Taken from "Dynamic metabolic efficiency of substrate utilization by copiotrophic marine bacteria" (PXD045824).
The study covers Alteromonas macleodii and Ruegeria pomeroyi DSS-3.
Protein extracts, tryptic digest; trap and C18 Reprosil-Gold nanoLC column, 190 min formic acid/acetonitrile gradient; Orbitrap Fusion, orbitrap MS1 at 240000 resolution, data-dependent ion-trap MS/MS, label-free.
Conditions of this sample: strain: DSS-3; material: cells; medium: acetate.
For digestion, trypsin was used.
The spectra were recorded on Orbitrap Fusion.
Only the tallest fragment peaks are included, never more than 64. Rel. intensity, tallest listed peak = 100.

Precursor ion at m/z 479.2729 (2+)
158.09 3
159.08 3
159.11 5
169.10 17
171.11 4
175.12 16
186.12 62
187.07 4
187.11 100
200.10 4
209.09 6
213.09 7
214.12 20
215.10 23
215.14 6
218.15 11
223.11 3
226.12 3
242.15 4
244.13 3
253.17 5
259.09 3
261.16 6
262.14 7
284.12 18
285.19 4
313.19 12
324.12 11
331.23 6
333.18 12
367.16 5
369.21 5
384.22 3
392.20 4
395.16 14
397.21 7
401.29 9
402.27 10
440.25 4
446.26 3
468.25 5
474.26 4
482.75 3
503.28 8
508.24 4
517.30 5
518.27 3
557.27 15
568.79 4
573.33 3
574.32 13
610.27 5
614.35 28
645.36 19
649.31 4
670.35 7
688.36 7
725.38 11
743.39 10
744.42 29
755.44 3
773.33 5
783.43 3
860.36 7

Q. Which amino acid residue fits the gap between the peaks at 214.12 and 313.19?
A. Observed difference: 99.07. Matching residue: valine (V). Residue mass: 99.07.

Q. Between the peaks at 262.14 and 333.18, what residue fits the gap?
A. The two peaks differ by 71.04; this matches alanine (A), residue mass 71.04.

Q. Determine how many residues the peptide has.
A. Length: 10 residues.

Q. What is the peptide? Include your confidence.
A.
1) NVVAAGLADK, firm

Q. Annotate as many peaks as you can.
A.
  186.12 a2
  744.42 y8
  214.12 b2
  645.36 y7
  574.32 y6
  333.18 y3
  313.19 b3
  503.28 y5
  262.14 y2
  285.19 a3
  242.15 internal VAA
  200.10 internal AAG
  446.26 y4
  244.13 y2-H2O
Further peaks fit a co-eluting peptide: DVEPDALAK [z=2] - b2 215.10, y2 218.15, y3 331.23, y4 402.27, y5 517.30, y6 614.35, y7 743.39